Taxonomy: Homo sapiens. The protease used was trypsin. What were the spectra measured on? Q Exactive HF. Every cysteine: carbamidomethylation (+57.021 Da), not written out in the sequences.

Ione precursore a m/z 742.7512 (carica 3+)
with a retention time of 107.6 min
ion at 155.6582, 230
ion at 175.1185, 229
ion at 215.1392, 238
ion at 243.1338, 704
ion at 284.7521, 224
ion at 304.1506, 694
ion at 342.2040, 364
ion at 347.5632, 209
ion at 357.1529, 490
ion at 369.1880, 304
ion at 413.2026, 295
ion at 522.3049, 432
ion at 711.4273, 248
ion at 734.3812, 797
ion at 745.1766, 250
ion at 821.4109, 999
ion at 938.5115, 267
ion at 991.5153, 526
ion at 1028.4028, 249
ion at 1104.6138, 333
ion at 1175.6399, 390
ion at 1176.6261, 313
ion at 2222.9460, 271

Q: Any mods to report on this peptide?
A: Yes. Reportable: acetylation on K13.

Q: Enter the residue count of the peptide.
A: The peptide is 20 residues long.

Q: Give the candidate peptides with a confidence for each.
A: LEVAPISDIIAIK[Acetyl]SPDTFVR
Certainty: very strong, 99%
Not ruled out: none close

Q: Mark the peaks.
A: 175.1185 y1 +R; 522.3049 y4 +TFV; 734.3812 y6 +PD; 821.4109 y7 +S; 991.5153 y8 +K[Acetyl]; 1104.6138 y9 +I; 1175.6399 y10 +A; 243.1338 b2 +LE; 342.2040 b3 +V; 938.5115 b9; 215.1392 a2; 413.2026 PISD internal

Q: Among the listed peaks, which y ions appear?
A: y1, y4, y6, y7, y8, y9 and y10.

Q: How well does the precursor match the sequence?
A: The error is +0.5 ppm, given a calculated m/z of 742.7509.

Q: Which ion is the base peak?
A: What appears at m/z 821.4109 is y7, namely the last 7 residues (SPDTFVR), charge 1+.